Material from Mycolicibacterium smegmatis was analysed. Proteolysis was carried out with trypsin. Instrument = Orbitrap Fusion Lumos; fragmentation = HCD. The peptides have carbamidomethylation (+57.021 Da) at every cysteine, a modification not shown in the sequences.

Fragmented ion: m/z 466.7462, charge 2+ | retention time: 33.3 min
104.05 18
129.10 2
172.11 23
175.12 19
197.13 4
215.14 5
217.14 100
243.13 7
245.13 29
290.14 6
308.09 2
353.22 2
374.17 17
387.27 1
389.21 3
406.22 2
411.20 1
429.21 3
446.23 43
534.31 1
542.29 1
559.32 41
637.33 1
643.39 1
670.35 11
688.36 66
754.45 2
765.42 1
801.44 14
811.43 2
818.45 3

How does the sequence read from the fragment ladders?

With m/z 466.7462 and charge 2+, the precursor has a neutral mass of 931.478 Da.

y ions, from the C-terminus, starting at water plus a proton (19.018):
y1 175.12: +156.10 = R
y2 290.14: +115.02 = D
y3 389.21: +99.07 = V
y4 446.23: +57.02 = G
y5 559.32: +113.09 = L/I
y6 688.36: +129.04 = E
y7 801.44: +113.08 = L/I
Delta (MH+ - last y): 131.05 = M

b ladder, read from the N-terminal end, beginning with a proton (1.007):
b2 245.13: +244.12 = possibly F + P, or L/I + M (order not shown)
b3 374.17: +129.04 = E

Calculated mass 931.480 Da; matched peptide MLEIGVDR. Note that the steps do not separate L from I.

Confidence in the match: 99%
Fragment matches:
104.05  Imm-M
175.12  y1
215.14  internal LE-CO
217.14  a2
243.13  internal LE
245.13  b2
290.14  y2
374.17  b3
389.21  y3
429.21  y4-NH3
446.23  y4
542.29  y5-NH3
559.32  y5
670.35  y6-H2O
688.36  y6
801.44  y7